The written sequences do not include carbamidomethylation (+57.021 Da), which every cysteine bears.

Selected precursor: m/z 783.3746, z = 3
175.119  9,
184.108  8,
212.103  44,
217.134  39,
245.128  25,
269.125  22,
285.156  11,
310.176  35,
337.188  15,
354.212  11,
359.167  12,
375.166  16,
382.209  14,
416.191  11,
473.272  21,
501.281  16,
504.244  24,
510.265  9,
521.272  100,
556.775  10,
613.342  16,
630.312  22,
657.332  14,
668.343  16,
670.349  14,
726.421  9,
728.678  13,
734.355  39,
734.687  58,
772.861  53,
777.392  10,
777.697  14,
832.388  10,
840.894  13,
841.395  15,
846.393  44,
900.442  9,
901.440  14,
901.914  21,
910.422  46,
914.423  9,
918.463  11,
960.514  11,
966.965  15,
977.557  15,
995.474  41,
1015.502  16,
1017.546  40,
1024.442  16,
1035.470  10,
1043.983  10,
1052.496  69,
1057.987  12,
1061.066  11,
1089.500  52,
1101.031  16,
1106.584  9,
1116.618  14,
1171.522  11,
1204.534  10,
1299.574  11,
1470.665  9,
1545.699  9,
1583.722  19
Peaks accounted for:
310.176  y2 +YK
521.272  y4 +PN
668.343  y5 +F
1089.500  y9
1204.534  y10 +N(+0.98)
772.861  y13²⁺ +PSR
846.393  y14²⁺ +F
910.422  y15²⁺ +Q
966.965  y16²⁺ +L
995.474  y17²⁺ +G
1052.496  y18²⁺ +N
1101.031  y19²⁺ +P
734.355  y19³⁺
245.128  b2 +FP
359.167  b3 +N
416.191  b4 +G
657.332  b6 +LQ
630.312  b11²⁺
840.894  b15²⁺
914.423  b16²⁺ +F
504.244  y4-NH3
901.914  y15-NH3²⁺
1043.983  y18-NH3²⁺
217.134  a2
777.697  precursor-NH3³⁺
184.108  internal PN-CO
212.103  internal PN
269.125  internal PNG
285.156  internal NGL
375.166  internal PNY
382.209  internal PNGL
510.265  internal PNGLQ
734.687  y19³⁺ iso1
841.395  b15²⁺ iso1
Rank 1: FPNGLQFPSRN(+0.98)GNSYFPNYK, probable
Mods: deamidation on N11; Mass error: -0.1 ppm; Intensity explained: 70%; Bonds covered: 12 of 19; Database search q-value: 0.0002; From protein: Uncharacterized protein (100118565, A0A7M6UW47); Organism: Nasonia vitripennis; Neutral mass: 2347.102 Da; Order taken from the database: P8-R10, G12-Y15, P17-N18, Y19-K20

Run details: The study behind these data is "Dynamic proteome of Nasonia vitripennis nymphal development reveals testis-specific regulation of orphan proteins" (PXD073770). Taxonomy: Nasonia vitripennis. The sample was digested using trypsin. The instrument used was Q Exactive HF.